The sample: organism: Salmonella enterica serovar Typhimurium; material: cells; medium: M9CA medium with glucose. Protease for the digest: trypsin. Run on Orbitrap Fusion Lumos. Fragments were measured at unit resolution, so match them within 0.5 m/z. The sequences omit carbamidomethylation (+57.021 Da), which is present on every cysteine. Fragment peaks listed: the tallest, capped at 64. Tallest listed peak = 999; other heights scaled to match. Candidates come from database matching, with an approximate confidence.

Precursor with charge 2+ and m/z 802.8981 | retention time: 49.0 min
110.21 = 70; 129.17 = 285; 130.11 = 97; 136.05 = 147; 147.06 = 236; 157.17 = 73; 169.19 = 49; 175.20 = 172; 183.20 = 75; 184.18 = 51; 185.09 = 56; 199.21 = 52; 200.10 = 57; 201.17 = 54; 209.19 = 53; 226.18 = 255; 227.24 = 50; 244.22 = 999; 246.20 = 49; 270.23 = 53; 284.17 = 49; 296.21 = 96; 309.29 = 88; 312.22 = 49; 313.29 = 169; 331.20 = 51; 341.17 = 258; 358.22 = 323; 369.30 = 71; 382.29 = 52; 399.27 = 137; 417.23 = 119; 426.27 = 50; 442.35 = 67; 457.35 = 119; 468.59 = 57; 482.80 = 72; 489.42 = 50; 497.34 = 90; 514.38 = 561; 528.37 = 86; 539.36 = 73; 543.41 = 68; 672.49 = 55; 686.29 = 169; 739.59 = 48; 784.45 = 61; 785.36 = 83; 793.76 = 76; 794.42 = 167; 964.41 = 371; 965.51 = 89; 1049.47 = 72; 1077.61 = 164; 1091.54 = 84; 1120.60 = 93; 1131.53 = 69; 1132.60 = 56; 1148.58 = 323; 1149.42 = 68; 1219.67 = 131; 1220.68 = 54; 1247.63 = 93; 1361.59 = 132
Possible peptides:
1. RLEN[Deamidated]GDDYLAVNPK [0.99]
Modifications: deamidation on N4; Monoisotopic mass: 1603.7842 Da; Precursor error: -1.6 ppm; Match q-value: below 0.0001
Ions assigned: 147.06 -> y1 | 244.22 -> y2 | 358.22 -> y3 | 457.35 -> y4 | 528.37 -> y5 | 1091.54 -> y10 | 270.23 -> b2 | 399.27 -> b3 | 514.38 -> b4 | 686.29 -> b6 | 964.41 -> b8 | 1077.61 -> b9 | 1148.58 -> b10 | 1247.63 -> b11 | 1361.59 -> b12 | 226.18 -> y2-H2O | 341.17 -> y3-NH3 | 382.29 -> b3-NH3 | 497.34 -> b4-NH3 | 784.45 -> b7-NH3 | 1131.53 -> b10-NH3 | 543.41 -> a5 | 1049.47 -> a9 | 1120.60 -> a10 | 1219.67 -> a11 | 129.17 -> a1 or y1-H2O | 136.05 -> imm Y | 965.51 -> b8 13C | 1132.60 -> b10-NH3 13C | 1149.42 -> b10 13C